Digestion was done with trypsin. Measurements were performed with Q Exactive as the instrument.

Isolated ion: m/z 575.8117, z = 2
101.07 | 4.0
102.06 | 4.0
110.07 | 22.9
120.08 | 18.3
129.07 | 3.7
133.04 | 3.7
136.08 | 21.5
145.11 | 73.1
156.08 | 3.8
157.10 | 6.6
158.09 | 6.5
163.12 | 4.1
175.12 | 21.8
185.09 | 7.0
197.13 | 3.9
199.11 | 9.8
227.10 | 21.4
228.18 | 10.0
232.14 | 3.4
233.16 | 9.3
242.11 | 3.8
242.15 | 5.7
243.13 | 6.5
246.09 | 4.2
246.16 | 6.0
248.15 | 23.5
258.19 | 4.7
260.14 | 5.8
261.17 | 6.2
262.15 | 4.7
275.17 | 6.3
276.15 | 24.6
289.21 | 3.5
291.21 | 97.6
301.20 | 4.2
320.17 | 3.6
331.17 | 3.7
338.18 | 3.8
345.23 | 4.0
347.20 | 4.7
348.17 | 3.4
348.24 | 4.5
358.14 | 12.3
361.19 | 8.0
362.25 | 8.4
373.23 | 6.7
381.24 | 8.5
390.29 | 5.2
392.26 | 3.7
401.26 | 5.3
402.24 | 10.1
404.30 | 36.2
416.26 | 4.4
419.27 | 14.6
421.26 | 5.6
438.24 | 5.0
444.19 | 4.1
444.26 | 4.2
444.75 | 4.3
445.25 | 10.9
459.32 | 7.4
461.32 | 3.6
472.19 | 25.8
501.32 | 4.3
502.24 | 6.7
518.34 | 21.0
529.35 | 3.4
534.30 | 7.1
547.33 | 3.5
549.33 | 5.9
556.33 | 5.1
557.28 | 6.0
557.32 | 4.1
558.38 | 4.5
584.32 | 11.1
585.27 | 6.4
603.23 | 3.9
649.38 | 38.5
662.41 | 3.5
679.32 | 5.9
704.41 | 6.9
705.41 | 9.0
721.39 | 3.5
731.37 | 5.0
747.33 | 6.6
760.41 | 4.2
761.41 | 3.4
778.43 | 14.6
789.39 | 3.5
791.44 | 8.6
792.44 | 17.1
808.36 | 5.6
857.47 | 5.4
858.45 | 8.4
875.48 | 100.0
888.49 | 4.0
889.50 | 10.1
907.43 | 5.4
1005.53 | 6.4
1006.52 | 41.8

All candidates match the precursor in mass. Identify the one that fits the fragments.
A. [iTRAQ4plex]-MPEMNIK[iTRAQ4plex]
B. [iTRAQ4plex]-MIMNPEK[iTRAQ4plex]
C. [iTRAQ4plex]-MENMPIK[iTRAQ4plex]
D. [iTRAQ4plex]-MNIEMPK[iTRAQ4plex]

A. How many b and y ions does each candidate match? 10 for A, 5 for B, 6 for C and 4 for D.

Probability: 99%
Labelled peaks: 875.48: y6; 291.21: y1; 145.11: whole tag; 649.38: y4; 404.30: y2; 472.19: int. PEMN; 276.15: b1; 248.15: a1; 518.34: y3; 778.43: y5; 358.14: int. PEM; 858.45: y6-NH3; 502.24: b3; 747.33: b5; 585.27: int. PEMNI; 857.47: y6-H2O; 438.24: y6^2; 501.32: y3-NH3; 760.41: y5-H2O; 102.06: E immonium; 761.41: y5-NH3